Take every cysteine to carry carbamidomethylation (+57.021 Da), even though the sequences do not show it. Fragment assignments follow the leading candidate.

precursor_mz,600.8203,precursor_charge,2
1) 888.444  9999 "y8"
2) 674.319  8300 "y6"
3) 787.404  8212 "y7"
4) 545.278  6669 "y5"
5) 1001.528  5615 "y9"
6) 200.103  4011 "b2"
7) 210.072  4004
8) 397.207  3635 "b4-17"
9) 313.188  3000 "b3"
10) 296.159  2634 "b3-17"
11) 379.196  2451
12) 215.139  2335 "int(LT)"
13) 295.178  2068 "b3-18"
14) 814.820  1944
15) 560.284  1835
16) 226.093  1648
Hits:
* QALTLEANNAR [99%]
Formula: C49H85N17O18 | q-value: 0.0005 | Observed mass: 1199.626 Da

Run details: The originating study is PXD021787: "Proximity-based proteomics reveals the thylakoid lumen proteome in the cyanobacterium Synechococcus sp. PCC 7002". Species in the dataset: Synechococcus sp. and Picosynechococcus sp. PCC 7002. Recorded for this sample: strain: PCC 7002; material: cells; medium: A+ medium, 37 °C, continuous light; treatment: biotin-phenol 2.5 mM 30 min then H2O2 10 mM 1 min (APEX2 labelling); extract: streptavidin enrichment of biotinylated proteins, on-bead trypsin digest. Digestion of the proteins employed trypsin. Instrument | Q Exactive HF-X. Where isotope peaks gave a fragment's charge, it was converted to its singly charged m/z.